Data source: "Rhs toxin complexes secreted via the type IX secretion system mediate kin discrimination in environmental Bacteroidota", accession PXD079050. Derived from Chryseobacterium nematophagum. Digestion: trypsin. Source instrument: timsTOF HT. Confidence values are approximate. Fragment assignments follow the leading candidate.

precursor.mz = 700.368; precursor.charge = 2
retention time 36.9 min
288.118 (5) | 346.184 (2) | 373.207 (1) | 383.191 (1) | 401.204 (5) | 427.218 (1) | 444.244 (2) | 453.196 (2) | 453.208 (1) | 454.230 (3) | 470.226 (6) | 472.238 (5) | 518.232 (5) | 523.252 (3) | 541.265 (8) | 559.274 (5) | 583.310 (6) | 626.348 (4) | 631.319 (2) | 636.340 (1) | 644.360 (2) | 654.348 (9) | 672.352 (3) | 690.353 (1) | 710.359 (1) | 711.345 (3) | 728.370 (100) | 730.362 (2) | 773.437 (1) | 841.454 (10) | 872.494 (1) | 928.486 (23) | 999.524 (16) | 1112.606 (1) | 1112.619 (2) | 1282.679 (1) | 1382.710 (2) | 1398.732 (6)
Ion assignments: y3 +NGR 346.184, y5 +GD 518.232, y6 +I 631.319, y7 +P 728.370, y8 +I 841.454, y9 +S 928.486, y10 +A 999.524, y11 +L 1112.606, b3 +TGQ[Deamidated] 288.118, b4 +L 401.204, b5 +A 472.238, b6 +S 559.274, b7 +I 672.352, y7-H2O 710.359, y7-NH3 711.345, b4-H2O 383.191, b5-H2O 454.230, b6-H2O 541.265, b7-H2O 654.348, a4 373.207, a5 444.244, a7 644.360
Top hit: TGQ[Deamidated]LASIPIGDNGR
Confidence: 0.95
Modifications: deamidation on Q3 | Molecular formula: C58H98N18O22 | Intensity explained: 84% | Cleavages seen: 8 of 13 | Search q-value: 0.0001